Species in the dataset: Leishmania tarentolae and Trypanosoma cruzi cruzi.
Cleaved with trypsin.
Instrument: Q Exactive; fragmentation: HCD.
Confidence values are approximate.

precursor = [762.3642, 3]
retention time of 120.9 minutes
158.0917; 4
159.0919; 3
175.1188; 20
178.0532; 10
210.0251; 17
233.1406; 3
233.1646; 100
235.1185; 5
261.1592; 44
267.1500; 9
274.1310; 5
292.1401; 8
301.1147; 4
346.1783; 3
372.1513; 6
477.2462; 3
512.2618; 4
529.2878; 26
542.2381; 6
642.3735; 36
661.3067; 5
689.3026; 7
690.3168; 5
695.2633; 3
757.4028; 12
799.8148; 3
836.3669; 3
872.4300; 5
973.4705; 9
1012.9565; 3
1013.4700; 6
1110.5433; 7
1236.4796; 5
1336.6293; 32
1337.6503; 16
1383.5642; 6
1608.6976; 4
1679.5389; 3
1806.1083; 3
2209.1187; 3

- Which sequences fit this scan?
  {"LFFSYGPHPEHTDDIPAWR": "99%"}

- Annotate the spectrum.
  y1 175.12; y4 529.29; y5 642.37; y6 757.40; y7 872.43; y8 973.47; y9 1110.54; y11 1336.63; y17^2 1012.96; b2 261.16; y1-NH3 158.09; y4-NH3 512.26; b4-H2O 477.25; a2 233.16; int. PH 235.12; int. GPH 292.14; int. PEHTDD 695.26; immonium W 159.09